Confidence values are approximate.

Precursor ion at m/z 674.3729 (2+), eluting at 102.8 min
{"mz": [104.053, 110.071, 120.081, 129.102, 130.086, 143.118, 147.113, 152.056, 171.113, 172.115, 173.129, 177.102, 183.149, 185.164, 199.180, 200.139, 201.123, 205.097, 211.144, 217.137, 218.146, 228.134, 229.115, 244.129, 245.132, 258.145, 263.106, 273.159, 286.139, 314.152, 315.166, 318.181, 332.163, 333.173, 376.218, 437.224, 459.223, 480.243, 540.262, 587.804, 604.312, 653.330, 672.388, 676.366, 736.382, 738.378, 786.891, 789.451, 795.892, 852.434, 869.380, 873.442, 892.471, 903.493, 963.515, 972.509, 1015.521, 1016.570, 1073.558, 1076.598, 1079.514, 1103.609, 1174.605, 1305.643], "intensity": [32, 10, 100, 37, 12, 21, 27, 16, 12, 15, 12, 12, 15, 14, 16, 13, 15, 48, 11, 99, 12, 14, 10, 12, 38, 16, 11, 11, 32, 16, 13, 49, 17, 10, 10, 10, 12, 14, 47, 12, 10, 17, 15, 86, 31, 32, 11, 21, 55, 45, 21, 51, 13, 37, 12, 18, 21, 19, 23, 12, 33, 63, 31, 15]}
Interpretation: MLSLNLPVFDAK, 99%
Mods: none
Formula: C62H102N14O17S
Error: +3.3 ppm
Bonds covered: 9 of 11
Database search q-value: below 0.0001
Measured neutral mass: 1346.731 Da
Residues whose order the peaks leave open: M1-L2, P7-V8
Matched peaks: 147.113: y1, 218.146: y2, 333.173: y3, 480.243: y4, 676.366: y6, 789.451: y7, 903.493: y8, 1016.570: y9, 1103.609: y10, 245.132: b2, 332.163: b3, 129.102: y1-H2O, 130.086: y1-NH3, 200.139: y2-H2O, 201.123: y2-NH3, 315.166: y3-H2O, 314.152: b3-H2O, 217.137: a2, 183.149: int. LP-CO, 211.144: int. LP, 228.134: int. LN, 459.223: int. PVFD, 104.053: imm(M), 120.081: imm(F)
Apparently also in the isolation window: FGILDGLMTTVHSTTATQK, 3+, precursor 674.35. Ions: 205.097: b2, 318.181: b3, 376.218: y3, 736.382: y7, 873.442: y8, 972.509: y9, 1073.558: y10, 1174.605: y11, 1305.643: y12

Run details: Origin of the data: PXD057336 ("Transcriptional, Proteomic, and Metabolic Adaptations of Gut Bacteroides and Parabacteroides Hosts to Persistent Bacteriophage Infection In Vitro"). Proteolysis was carried out with trypsin. MS/MS on Orbitrap Exploris 480, fragmentation by HCD.